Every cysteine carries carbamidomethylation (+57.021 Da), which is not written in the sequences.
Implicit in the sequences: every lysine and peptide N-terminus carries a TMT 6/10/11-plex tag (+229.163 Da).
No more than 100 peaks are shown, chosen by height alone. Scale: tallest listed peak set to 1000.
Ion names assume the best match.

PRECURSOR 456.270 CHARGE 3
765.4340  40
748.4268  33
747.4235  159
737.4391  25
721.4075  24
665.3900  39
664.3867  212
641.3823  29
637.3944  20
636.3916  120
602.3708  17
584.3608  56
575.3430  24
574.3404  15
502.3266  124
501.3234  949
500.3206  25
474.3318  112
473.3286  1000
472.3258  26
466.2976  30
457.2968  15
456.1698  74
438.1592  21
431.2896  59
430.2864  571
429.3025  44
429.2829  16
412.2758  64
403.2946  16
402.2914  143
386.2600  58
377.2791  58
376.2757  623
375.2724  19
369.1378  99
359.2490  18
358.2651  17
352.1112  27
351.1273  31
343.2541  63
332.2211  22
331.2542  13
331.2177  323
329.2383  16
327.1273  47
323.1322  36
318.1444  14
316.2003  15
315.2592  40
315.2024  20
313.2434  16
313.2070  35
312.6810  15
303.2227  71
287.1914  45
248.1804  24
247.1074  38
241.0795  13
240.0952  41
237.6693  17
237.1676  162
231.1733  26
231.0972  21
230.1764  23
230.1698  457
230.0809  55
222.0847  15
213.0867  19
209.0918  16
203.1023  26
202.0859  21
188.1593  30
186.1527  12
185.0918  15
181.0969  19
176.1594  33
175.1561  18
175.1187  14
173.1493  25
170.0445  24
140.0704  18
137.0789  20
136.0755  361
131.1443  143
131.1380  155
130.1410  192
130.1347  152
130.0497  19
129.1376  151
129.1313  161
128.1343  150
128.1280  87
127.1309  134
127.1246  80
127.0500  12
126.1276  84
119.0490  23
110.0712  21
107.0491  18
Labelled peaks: 376.2757: y1, 473.3286: y2, 237.1676: y2++, 602.3708: y3, 331.2177: b1, 430.2864: b2, 501.3234: b3, 664.3867: b4, 765.4340: b5, 358.2651: y1-H2O, 359.2490: y1-NH3, 584.3608: y3-H2O, 412.2758: b2-H2O, 747.4235: b5-H2O, 303.2227: a1, 402.2914: a2, 636.3916: a4, 737.4391: a5, 203.1023: internal TE-CO, 213.0867: internal TE-H2O, 231.0972: internal TE, 136.0755: imm. Y, 230.1698: whole tag, 126.1276: reporter, 127.1246: reporter, 127.1309: reporter, 128.1280: reporter, 128.1343: reporter, 129.1313: reporter, 129.1376: reporter, 130.1347: reporter, 130.1410: reporter, 131.1380: reporter, 131.1443: reporter, 137.0789: imm. Y iso1, 231.1733: whole tag iso1, 237.6693: y2++ iso1, 332.2211: b1 iso1, 377.2791: y1 iso1, 403.2946: a2 iso1, 431.2896: b2 iso1, 474.3318: y2 iso1, 502.3266: b3 iso1, 637.3944: a4 iso1, 665.3900: b4 iso1, 748.4268: b5-H2O iso1
Ranking:
  TVAYTEPK (prob. 99%)
Modified residues: only the fixed ones; Calculated mass: 1365.7910 Da; Share of listed intensity explained: 83%; Backbone bonds with an ion: 7 of 7; Neutral mass: 1365.788 Da; Stretches of unproven order: none

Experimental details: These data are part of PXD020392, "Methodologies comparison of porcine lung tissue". The sample derives from Sus scrofa domesticus. Sample details: material: lung tissue; tmt mix: control and hydrogen sulfide inhalation lung samples; fraction: fraction 4. Protease: trypsin. The measurements used Orbitrap Fusion Lumos as the mass spectrometer and HCD for fragmentation.